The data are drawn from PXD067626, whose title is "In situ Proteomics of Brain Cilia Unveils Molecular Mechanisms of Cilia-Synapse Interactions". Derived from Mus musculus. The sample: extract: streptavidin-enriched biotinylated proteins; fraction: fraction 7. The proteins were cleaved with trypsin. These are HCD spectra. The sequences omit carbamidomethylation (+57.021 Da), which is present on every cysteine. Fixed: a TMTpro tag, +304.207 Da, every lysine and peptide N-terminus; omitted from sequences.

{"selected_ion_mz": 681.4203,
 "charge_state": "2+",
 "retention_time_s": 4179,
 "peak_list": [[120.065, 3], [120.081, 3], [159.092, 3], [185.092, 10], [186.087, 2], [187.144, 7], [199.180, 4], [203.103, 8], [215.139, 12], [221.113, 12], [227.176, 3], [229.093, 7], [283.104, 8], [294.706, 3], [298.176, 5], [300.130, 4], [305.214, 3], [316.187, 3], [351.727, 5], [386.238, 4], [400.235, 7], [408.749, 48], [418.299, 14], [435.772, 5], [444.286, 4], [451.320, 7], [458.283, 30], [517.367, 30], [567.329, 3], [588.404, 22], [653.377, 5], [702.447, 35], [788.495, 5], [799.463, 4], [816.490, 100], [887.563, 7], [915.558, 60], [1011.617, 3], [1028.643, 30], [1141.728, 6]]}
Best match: LVANNVIITT
Estimated probability: 99%
Next best: none close
Mass error: +0.7 ppm | Bond coverage: 9 of 9 | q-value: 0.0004 | From protein: Dedicator of cytokinesis protein 4 (Dock4, P59764) | Residues: 973-982 | Peptide ends: one end was not made by the enzyme | Residues the ladder does not order: none
Peak assignments: 120.065 -> y1, 186.087 -> internal AN, 187.144 -> internal IT-CO, 199.180 -> internal II-CO, 203.103 -> y2-H2O, 215.139 -> internal IT, 221.113 -> y2, 227.176 -> internal II, 229.093 -> internal NN, 300.130 -> internal ANN, 305.214 -> whole tag, 316.187 -> y3-H2O, 418.299 -> b1, 517.367 -> b2, 588.404 -> b3, 702.447 -> b4, 788.495 -> a5, 799.463 -> b5-NH3, 816.490 -> b5, 887.563 -> a6, 915.558 -> b6, 1011.617 -> b7-NH3, 1028.643 -> b7, 1141.728 -> b8